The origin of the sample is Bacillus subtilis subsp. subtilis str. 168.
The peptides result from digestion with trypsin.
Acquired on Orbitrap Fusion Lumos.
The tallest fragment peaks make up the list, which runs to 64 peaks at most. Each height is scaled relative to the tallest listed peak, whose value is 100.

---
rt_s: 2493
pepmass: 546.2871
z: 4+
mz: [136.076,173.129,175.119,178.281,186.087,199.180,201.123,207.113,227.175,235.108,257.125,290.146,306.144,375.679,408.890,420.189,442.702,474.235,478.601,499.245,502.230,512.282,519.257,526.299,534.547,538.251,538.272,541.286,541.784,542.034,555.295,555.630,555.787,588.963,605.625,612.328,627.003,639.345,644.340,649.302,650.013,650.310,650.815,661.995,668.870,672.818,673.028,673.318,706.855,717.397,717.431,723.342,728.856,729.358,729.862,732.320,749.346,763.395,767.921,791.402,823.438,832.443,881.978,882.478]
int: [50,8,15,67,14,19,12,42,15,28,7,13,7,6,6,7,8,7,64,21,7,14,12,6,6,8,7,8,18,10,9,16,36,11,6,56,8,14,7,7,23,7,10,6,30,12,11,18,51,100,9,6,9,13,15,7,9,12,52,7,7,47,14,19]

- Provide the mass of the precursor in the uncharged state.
  It comes to 2181.119 Da, via (m/z − 1.00728) × 4.

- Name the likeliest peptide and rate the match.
  YAANVETPLLILHGERDDR - 99%

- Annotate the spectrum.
  y12 2+ = 717.397 | y12 3+ = 478.601 | y10 2+ = 612.328 | y13 2+ = 767.921 | imm. Y = 136.076 | y14 2+ = 832.443 | a2 = 207.113 | y9 2+ = 555.787 | y11 2+ = 668.870 | b2 = 235.108 | y17 3+ = 650.013 | y8 2+ = 499.245 | int LL-CO = 199.180 | y15 2+ M+1 = 882.478 | precursor-H2O 4+ = 541.784 | y14 3+ M+1 = 555.630 | int LL = 227.175 | y1 = 175.119 | y15 2+ = 881.978 | int AN = 186.087 | y13 3+ = 512.282 | y2 = 290.146 | b5 = 519.257 | precursor-NH3 4+ = 542.034 | b7 = 749.346 | y14 3+ = 555.295 | y7 2+ = 442.702 | b4 = 420.189 | b3 = 306.144 | b5-NH3 = 502.230 | b7-NH3 = 732.320 | int AAN = 257.125 | y14-H2O 2+ = 823.438